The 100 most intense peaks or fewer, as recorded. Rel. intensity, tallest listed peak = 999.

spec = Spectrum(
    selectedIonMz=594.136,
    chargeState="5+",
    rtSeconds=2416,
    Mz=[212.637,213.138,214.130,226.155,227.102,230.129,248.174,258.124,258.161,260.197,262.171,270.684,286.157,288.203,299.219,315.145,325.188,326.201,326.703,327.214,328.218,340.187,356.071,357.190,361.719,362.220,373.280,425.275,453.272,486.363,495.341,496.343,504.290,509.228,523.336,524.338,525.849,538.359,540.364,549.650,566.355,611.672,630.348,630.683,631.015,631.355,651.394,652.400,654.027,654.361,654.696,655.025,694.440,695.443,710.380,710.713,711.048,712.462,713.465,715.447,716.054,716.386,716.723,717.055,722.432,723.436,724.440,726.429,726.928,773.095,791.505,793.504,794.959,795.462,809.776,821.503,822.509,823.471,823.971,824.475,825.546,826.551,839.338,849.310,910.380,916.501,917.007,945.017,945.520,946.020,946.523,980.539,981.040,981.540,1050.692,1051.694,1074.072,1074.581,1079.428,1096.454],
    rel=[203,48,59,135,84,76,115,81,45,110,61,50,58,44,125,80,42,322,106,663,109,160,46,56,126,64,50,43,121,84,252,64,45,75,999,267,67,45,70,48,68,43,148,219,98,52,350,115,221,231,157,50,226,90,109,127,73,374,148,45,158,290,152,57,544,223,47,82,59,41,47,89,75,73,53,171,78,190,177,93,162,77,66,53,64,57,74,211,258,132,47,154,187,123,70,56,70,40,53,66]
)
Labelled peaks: y2+ (260.197); y3+ (373.280); y4+ (486.363); y6+ (712.462); y7+ (825.546); y9+ (1050.692); y9++ (525.849); y13++ (726.429); y14++ (794.959); y15++ (823.471); y16++ (916.501); y17++ (945.017); y17+++ (630.348); y18++ (980.539); y18+++ (654.027); y19+++ (716.054); b1+ (214.130); b2+ (327.214); b3++ (212.637); b4+ (523.336); b4++ (262.171); b5+ (651.394); b5++ (326.201); b6+ (722.432); b6++ (361.719); b7+ (821.503); b8++ (504.290); a2+ (299.219); a4+ (495.341); a6+ (694.440); a7+ (793.504); internal PK (226.155); internal PE (227.102); internal WA-CO (230.129); internal WA (258.124); internal VW-CO (258.161); internal VW (286.157); internal WAG (315.145); internal PVQ (325.188); internal LPE (340.187); internal AVW (357.190); internal LPEL (453.272); internal PELLL (566.355); b3++ M+1 (213.138); b5++ M+1 (326.703); b2+ M+1 (328.218); b6++ M+1 (362.220); a4+ M+1 (496.343); b4+ M+1 (524.338); y17+++ M+1 (630.683); y17+++ M+2 (631.015); y17+++ M+3 (631.355); b5+ M+1 (652.400); y18+++ M+1 (654.361); y18+++ M+2 (654.696); y18+++ M+3 (655.025); a6+ M+1 (695.443); y6+ M+1 (713.465); y19+++ M+1 (716.386); y19+++ M+2 (716.723); y19+++ M+3 (717.055); b6+ M+1 (723.436); b6+ M+2 (724.440); y13++ M+1 (726.928); y14++ M+1 (795.462); b7+ M+1 (822.509); y15++ M+1 (823.971); y15++ M+2 (824.475); y7+ M+1 (826.551); y16++ M+1 (917.007); y17++ M+1 (945.520); y17++ M+2 (946.020); y17++ M+3 (946.523); y18++ M+1 (981.040); y18++ M+2 (981.540); y9+ M+1 (1051.694)
Best candidate: [+57.0215]-RIPVQAVWAGWGHASENPKLPELLLK [very likely]
Modified residues: carbamidomethylation on the N-terminus | Calculated monoisotopic mass: 2965.6290 Da | Explained intensity: 89% | Bond coverage: 19 of 25 | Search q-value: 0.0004 | Source protein: Acetyl-CoA carboxylase 1 (ACACA, Q13085) | Residues: 199-224 | Protein's organism: Homo sapiens | Neutral mass: 2965.644 Da | Order not fixed by the main ion series: A14-N17, P18-K19, P21-E22, L25-K26

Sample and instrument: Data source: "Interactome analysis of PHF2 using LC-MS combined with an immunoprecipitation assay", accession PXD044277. The sample analysed here came from Homo sapiens. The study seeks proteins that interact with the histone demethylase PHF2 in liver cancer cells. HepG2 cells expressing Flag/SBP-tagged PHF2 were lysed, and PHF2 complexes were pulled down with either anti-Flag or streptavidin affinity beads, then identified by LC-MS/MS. Recorded for this sample: strain: HepG2; material: cells; genotype: overexpression of Flag/SBP-tagged PHF2; extract: streptavidin affinity pull-down; treatment: bait: Flag/SBP-PHF2. Enzymatic digestion was performed using trypsin. The instrument was Q Exactive, and the fragmentation method was HCD.